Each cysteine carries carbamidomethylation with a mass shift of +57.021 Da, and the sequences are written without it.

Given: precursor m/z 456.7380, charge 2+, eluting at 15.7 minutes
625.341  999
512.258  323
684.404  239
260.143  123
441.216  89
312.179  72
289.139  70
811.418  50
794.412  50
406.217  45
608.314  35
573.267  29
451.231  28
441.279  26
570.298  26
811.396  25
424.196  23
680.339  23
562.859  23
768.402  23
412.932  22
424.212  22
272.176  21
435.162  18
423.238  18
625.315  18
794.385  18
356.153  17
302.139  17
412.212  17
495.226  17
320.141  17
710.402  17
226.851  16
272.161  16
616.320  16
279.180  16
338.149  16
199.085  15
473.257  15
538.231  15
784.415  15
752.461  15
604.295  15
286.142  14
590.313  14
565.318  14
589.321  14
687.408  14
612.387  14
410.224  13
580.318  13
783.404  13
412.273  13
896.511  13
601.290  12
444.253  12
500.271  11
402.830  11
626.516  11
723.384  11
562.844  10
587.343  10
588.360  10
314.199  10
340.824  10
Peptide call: TWLAEHR
Estimated confidence: near certain
Modifications: none
Chemical formula: C41H61N13O11
Error: +0.1 ppm
Cleavages seen: 5 of 6
From protein: peptidoglycan lytic exotransglycosylase (CCNA_03856, A0A0H3CDC9)
Neutral mass: 911.461 Da
Order taken from the database: H6-R7
Peak labels:
260.143  a2
312.179  y2
406.217  y6(2+)
424.196  y3-NH3
441.216  y3
451.231  internal LAEH
495.226  y4-NH3
512.258  y4
601.290  b5
608.314  y5-NH3
625.341  y5
794.385  y6-NH3
811.418  y6

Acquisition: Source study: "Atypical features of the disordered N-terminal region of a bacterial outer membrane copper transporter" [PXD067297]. Sample organism: Caulobacter vibrioides NA1000. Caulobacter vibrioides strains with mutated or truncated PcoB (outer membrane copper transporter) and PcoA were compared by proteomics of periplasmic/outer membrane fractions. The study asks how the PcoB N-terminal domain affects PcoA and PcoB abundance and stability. Conditions of this sample: strain: NA1000; medium: PYE. Proteolysis was carried out with trypsin. Mass spectrometer used: timsTOF Pro.